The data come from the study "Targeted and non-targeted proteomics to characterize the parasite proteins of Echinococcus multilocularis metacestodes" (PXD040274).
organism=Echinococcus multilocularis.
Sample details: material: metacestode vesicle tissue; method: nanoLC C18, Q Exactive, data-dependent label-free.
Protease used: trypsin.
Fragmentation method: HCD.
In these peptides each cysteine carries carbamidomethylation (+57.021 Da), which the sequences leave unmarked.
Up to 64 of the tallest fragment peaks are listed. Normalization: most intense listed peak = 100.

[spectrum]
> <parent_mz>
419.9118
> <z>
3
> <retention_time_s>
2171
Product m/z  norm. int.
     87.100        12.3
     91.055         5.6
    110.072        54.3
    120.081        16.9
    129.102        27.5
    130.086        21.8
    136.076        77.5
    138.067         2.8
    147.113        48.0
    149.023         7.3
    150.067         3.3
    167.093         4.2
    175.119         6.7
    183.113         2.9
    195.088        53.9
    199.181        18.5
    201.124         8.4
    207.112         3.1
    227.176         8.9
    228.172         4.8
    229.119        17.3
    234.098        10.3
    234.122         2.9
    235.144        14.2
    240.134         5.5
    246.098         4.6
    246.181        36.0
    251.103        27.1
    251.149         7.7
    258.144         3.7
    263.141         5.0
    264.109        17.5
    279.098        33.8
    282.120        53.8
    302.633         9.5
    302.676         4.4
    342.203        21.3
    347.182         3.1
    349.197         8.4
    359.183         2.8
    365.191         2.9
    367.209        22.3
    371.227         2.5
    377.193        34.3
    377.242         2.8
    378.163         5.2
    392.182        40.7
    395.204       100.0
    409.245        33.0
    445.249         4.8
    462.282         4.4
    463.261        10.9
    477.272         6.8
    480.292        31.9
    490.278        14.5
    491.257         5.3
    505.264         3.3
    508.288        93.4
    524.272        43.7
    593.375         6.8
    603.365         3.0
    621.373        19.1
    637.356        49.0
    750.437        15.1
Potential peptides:
1. HGSLLLLDYVK | high
Monoisotopic mass: 1256.7129 Da | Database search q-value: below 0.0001 | Protein match: Galactose-1-phosphate uridylyltransferase (EmuJ_000689300, A0A068Y818) | Position in protein: 219-229 | Species: Echinococcus multilocularis | Residues the ladder does not order: H1-G2
Peaks accounted for:
395.204 → b4
508.288 → b5
136.076 → imm(Y)
110.072 → imm(H)
195.088 → b2
282.120 → b3
637.356 → y5
147.113 → y1
524.272 → y4
392.182 → internal LDY
246.181 → y2
377.193 → b4-H2O
279.098 → internal DY
409.245 → y3
480.292 → y8-NH3++
129.102 → y1-H2O
251.103 → internal DY-CO
367.209 → y6-NH3++
130.086 → y1-NH3
342.203 → internal LLD
621.373 → b6
199.181 → internal LL-CO
264.109 → b3-H2O
229.119 → internal LD
750.437 → y6
490.278 → b5-H2O
235.144 → internal YV-CO
227.176 → internal LL
201.124 → internal SL
593.375 → a6
240.134 → internal GSL-H2O
378.163 → internal DYV
263.141 → internal YV
228.172 → y2-H2O
167.093 → a2
258.144 → internal GSL
505.264 → internal LLDY
603.365 → b6-H2O
183.113 → internal SL-H2O
371.227 → internal GSLL